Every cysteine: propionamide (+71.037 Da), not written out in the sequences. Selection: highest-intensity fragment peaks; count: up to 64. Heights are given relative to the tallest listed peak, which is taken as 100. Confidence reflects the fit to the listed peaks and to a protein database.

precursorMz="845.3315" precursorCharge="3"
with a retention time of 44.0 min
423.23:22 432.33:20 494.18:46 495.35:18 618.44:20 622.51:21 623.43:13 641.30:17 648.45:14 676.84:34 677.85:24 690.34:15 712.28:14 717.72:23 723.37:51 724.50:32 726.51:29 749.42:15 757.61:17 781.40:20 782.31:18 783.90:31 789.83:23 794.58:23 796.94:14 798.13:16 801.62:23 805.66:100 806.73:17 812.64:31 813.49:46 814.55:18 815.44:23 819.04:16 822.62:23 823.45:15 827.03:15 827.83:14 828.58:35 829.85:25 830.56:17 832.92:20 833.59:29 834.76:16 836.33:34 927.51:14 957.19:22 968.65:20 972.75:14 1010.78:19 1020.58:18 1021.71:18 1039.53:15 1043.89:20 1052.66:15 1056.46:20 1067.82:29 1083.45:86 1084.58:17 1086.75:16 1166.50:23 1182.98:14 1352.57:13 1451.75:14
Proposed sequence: NADM(ox)SEDMQQDAVDCATQAM(ox)EK
Reliability: 0.60
Close rivals: NADMSEDM(ox)QQDAVDCATQAM(ox)EK (0.35)
Organism: Homo sapiens
Fragment ions (best match):
423.23:22(y3) 432.33:20(?) 494.18:46(y4) 495.35:18(y4+i) 618.44:20(?) 622.51:21(?) 623.43:13(?) 641.30:17(b11(2+)) 648.45:14(?) 676.84:34(b12(2+)) 677.85:24(?) 690.34:15(?) 712.28:14(?) 717.72:23(?) 723.37:51(y6) 724.50:32(y6+i) 726.51:29(b13(2+)) 749.42:15(?) 757.61:17(?) 781.40:20(?) 782.31:18(?) 783.90:31(b14(2+)) 789.83:23(?) 794.58:23(?) 796.94:14(?) 798.13:16(?) 801.62:23(?) 805.66:100(?) 806.73:17(?) 812.64:31(y14(2+)) 813.49:46(?) 814.55:18(?) 815.44:23(?) 819.04:16(?) 822.62:23(?) 823.45:15(?) 827.03:15(?) 827.83:14(?) 828.58:35(?) 829.85:25(?) 830.56:17(?) 832.92:20(?) 833.59:29(?) 834.76:16(?) 836.33:34(?) 927.51:14(?) 957.19:22(b17(2+)) 968.65:20(?) 972.75:14(?) 1010.78:19(?) 1020.58:18(?) 1021.71:18(?) 1039.53:15(?) 1043.89:20(y18(2+)) 1052.66:15(?) 1056.46:20(b19(2+)) 1067.82:29(?) 1083.45:86(y9) 1084.58:17(y9+i) 1086.75:16(?) 1166.50:23(?) 1182.98:14(?) 1352.57:13(b12) 1451.75:14(?)

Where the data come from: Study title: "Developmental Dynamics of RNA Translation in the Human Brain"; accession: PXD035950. Sample species: Homo sapiens. Proteolysis was carried out with trypsin. The fragmentation method was CID, and the measurements were made on LTQ Orbitrap Velos. Low-resolution MS/MS; allow 0.5 m/z on fragment masses.